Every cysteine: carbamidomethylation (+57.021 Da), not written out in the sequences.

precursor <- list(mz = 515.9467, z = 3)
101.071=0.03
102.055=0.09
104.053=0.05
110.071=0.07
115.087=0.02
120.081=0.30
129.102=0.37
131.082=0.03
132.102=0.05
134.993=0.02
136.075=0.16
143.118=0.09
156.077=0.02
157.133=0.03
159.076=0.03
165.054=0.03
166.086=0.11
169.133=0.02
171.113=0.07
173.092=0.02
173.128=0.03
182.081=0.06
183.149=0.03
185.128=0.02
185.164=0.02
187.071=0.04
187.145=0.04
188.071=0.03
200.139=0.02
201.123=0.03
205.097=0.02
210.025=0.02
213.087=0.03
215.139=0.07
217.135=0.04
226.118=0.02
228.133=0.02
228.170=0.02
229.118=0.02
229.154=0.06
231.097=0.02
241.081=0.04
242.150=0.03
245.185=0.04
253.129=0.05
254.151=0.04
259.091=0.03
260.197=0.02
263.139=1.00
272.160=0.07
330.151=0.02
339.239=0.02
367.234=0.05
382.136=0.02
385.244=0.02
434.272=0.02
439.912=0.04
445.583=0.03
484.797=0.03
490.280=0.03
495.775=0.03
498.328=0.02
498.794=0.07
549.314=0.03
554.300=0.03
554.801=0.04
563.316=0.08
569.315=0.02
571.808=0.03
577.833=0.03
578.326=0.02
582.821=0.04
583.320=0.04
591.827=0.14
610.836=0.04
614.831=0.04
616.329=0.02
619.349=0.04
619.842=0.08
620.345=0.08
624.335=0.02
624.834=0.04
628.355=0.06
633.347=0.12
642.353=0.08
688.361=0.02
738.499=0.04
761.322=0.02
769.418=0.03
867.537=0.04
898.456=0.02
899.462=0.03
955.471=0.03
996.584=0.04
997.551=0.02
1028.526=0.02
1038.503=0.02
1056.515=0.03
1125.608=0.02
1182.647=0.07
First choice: KVIRLQEEEGTPF (confident)
Molecular formula: C69H112N18O22; Calculated mass: 1544.8199 Da; Precursor mass error: -1.0 ppm; Bond coverage: 8 of 12; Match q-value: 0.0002; Protein: Cyclin-dependent kinase 14 (CDK14, O94921); Taxon: Homo sapiens; Residues whose order the peaks leave open: K1-V2, I3-Q6
Ion assignments: 101.07 (immonium Q), 102.06 (immonium E), 120.08 (immonium F), 131.08 (int. GT-28), 159.08 (int. GT), 166.09 (y1), 187.07 (int. EG), 228.17 (b2), 231.10 (int. EE-28), 241.08 (int. EE-18), 242.15 (int. LQ), 259.09 (int. EE), 263.14 (y2), 434.27 (b7^2), 490.28 (b8-17^2), 498.79 (b8^2), 554.80 (b9-17^2), 563.32 (b9^2), 582.82 (b10-18^2), 583.32 (b10-17^2), 591.83 (b10^2), 633.35 (b11-18^2), 642.35 (b11^2), 738.50 (b6), 867.54 (b7), 996.58 (b8), 1182.65 (b10)

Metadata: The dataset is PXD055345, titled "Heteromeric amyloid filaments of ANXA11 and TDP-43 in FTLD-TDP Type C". The sample comes from Homo sapiens. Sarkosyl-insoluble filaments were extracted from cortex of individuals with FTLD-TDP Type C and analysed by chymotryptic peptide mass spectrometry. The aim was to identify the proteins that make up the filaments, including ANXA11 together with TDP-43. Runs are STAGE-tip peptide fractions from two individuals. The sample: material: prefrontal cortex, sarkosyl-insoluble filament extract; clinical group: FTLD-TDP type C; extract: sarkosyl-insoluble, chymotrypsin digest; fraction: 2. Protease for the digest: chymotrypsin. Measured on Q Exactive Plus (HCD).